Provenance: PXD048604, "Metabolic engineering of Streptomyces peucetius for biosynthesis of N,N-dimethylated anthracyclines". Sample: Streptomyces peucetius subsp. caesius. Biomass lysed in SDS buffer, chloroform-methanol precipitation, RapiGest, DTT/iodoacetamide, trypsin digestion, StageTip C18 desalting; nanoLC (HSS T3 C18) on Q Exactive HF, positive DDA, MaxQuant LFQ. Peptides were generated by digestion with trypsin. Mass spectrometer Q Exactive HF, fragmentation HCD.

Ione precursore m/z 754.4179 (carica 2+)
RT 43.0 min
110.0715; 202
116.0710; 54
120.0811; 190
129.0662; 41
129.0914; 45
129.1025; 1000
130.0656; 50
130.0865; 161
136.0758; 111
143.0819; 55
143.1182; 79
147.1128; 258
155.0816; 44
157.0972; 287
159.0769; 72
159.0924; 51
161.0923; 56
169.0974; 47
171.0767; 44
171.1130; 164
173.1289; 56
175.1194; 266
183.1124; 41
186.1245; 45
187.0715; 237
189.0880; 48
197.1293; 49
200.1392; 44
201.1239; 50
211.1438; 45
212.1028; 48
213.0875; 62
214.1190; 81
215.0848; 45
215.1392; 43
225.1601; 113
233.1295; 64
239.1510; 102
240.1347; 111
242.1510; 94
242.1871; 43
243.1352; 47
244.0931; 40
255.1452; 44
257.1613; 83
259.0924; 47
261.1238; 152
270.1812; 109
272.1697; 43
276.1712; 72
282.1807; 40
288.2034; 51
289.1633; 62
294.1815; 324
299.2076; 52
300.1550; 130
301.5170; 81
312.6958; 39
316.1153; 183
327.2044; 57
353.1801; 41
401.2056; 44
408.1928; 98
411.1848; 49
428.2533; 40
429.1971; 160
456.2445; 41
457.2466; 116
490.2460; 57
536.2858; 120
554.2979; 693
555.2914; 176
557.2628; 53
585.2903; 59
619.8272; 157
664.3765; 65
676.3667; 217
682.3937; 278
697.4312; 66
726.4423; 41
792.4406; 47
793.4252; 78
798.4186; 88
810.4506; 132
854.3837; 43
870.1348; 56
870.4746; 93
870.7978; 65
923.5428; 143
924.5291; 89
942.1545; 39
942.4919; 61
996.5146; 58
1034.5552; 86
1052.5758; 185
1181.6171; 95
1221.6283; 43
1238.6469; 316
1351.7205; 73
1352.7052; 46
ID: GVLGEELQKPYFK
Match probability: 90%
Modifications: none
Chemical formula: C71H110N16O20
Precursor error: +8.6 ppm
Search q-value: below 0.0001
Protein: Uracil-DNA glycosylase (ung, A0ABY6I2F4)
Residues: 13-25
Organism: Streptomyces peucetius
Neutral mass: 1506.821 Da
Residues the ladder does not order: G1-V2
Assignments: a2+ at 129.1025, y4+ at 554.2979, y2+ at 294.1815, y10+ at 1238.6469, b2+ at 157.0972, y5+ at 682.3937, y1+ at 147.1128, internal GE at 187.0715, y11++ at 676.3667, Imm-F at 120.0811, y8+ at 1052.5758, internal GEE at 316.1153, internal LG at 171.1130, y1-NH3+ at 130.0865, internal LGEE at 429.1971, y10++ at 619.8272, internal PY at 261.1238, y7+ at 923.5428, y6+ at 810.4506, internal LGE at 300.1550, y4-H2O+ at 536.2858, y3+ at 457.2466, Imm-Y at 136.0758, b3+ at 270.1812, internal PYF at 408.1928, y9+ at 1181.6171, internal LQ at 242.1510, b10-NH3+ at 1034.5552, internal QK at 257.1613, internal LG-CO at 143.1182, y6-NH3+ at 793.4252, y11+ at 1351.7205, internal GE-CO at 159.0769, y2-H2O+ at 276.1712, internal PY-CO at 233.1295, b6+ at 585.2903, b4+ at 327.2044, a4+ at 299.2076, internal EE at 259.0924, internal EL at 243.1352, a3+ at 242.1871, internal EL-CO at 215.1392, y10-NH3+ at 1221.6283, b5+ at 456.2445, a5+ at 428.2533